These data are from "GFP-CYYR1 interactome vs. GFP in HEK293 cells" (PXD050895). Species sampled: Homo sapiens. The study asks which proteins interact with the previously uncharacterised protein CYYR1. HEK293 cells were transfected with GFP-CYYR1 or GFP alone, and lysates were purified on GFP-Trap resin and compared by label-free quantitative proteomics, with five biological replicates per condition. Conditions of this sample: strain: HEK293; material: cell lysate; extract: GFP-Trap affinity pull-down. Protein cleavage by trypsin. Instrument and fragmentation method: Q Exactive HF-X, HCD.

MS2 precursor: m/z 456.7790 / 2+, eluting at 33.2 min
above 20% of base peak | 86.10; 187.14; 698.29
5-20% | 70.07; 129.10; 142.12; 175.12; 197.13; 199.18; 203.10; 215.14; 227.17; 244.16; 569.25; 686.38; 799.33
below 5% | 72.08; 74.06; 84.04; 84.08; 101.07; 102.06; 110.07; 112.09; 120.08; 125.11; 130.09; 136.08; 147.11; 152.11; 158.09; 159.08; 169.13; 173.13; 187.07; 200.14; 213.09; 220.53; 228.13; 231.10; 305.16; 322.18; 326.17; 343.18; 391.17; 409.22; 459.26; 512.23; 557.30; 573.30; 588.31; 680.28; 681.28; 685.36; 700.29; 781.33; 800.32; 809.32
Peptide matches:
* LLINSQPK	0.98
Modifications: none
Calculated monoisotopic mass: 911.5440 Da
Observed mass: 911.543 Da
Stretches of unproven order: S5-Q6
Fragment ions: imm. P = 70.07; imm. Q-NH3 = 84.04; imm. K-NH3 = 84.08; imm. L/I = 86.10; imm. Q = 101.07; y1-H2O = 129.10; y1-NH3 = 130.09; y1 = 147.11; a2 = 199.18; internal IN-CO = 200.14; b2 = 227.17; internal IN = 228.13; y2 = 244.16; y4 = 459.26; y5 = 573.30; y6 = 686.38
Likely also present: LTEGCSFR, 2+, precursor 456.71. Ions: y1 = 175.12; b2 = 215.14; y2 = 322.18; y3 = 409.22; y4 = 512.23; y5 = 569.25; y6 = 698.29; y7 = 799.33